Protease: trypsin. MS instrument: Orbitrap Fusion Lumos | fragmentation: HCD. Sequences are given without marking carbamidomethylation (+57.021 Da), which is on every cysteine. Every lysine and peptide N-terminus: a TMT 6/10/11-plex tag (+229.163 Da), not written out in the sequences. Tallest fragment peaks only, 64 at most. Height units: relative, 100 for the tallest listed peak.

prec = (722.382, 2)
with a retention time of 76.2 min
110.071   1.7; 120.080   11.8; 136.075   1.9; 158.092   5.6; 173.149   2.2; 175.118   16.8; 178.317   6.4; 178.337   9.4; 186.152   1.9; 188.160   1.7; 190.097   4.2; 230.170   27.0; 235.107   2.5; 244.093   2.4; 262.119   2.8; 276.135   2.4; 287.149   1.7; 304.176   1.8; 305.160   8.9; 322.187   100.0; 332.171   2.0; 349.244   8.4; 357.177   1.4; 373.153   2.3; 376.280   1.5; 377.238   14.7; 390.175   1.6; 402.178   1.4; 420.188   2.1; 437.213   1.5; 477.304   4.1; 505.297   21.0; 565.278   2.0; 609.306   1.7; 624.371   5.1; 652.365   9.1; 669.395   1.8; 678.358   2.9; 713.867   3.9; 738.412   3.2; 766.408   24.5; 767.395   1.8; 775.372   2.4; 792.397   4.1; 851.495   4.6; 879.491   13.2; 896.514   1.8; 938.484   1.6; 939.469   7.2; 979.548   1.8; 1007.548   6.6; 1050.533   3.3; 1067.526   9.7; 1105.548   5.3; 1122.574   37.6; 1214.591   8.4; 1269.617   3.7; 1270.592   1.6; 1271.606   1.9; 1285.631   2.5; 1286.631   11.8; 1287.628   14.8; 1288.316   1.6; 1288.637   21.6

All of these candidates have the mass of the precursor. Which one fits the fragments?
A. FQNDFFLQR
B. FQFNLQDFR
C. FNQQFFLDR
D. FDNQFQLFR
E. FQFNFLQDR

B
Number of matched b and y ions: 5 for A, 15 for B, 3 for C, 5 for D and 9 for E.

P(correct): 0.99
Matched peaks: 322.19 = y(2)+; 1122.57 = b(7)+; 230.17 = tag ion; 766.41 = b(4)+; 505.30 = b(2)+; 175.12 = y(1)+; 377.24 = b(1)+; 879.49 = b(5)+; 120.08 = immonium F; 1067.53 = y(8)+; 652.37 = b(3)+; 305.16 = y(2)-NH3+; 349.24 = a(1)+; 939.47 = y(7)+; 1007.55 = b(6)+; 158.09 = y(1)-NH3+; 1105.55 = b(7)-NH3+; 624.37 = a(3)+; 851.50 = a(5)+; 477.30 = a(2)+; 792.40 = y(6)+; 713.87 = precursor-NH3++; 738.41 = a(4)+; 678.36 = y(5)+; 262.12 = internal-FN; 276.14 = internal-QF; 244.09 = internal-QD; 775.37 = y(6)-NH3+; 420.19 = y(3)-NH3+; 565.28 = y(4)+; 304.18 = y(2)-H2O+; 390.18 = internal-QFN; 437.21 = y(3)+; 357.18 = internal-LQD